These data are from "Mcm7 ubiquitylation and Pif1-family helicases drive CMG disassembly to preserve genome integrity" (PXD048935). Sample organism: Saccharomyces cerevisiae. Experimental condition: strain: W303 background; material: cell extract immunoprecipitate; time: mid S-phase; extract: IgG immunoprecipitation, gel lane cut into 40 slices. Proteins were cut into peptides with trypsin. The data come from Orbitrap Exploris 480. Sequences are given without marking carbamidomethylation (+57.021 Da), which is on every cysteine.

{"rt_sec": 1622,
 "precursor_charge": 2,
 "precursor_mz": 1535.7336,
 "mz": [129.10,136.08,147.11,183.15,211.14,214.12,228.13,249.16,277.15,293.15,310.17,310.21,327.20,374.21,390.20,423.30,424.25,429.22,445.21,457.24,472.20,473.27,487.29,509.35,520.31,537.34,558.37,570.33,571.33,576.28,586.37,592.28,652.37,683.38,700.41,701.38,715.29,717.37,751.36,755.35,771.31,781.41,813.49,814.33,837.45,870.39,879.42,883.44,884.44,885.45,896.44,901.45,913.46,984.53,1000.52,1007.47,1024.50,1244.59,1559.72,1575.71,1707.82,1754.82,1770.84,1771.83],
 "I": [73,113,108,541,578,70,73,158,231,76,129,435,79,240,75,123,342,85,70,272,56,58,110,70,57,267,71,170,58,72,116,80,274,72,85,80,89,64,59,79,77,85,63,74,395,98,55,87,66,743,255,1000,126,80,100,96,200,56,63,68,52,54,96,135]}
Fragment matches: y1 +K 147.11, y2 +Y 310.17, y3 +F 457.24, y4 +L 570.33, y5 +M[Oxidation] 717.37, y7 +PS 901.45, y8 +V 1000.52, y10 +DE 1244.59, y15 1770.84, y17^2 +DQ 1007.47, b2 +LY 277.15, b3 +P 374.21, b4 +I 487.29, b5 +V 586.37, b6 +N 700.41, b7 +L 813.49, y1-H2O 129.10, y2-NH3 293.15, y7-CH4SO 837.45, y7-H2O 883.44, y7-NH3 884.44, b6-NH3 683.38, a2 249.16, a5 558.37, internal PIV 310.21, internal IVN 327.20, internal PIVN 424.25, internal PSM[Oxidation]L 445.21, internal NLDE 472.20, internal PIVNL 537.34, internal PIVNLD 652.37, internal PSM[Oxidation]LFY 755.35, Y immonium 136.08, y15 isotope 1771.83
Ranked matches:
  LYPIVNLDEDQPVTNDDEVPSM[Oxidation]LFYK [99%]
Modifications: oxidation on M22; Formula: C138H208N30O47S; Precursor mass error: -0.1 ppm; Backbone bonds with an ion: 16 of 25; Taxon: Saccharomyces cerevisiae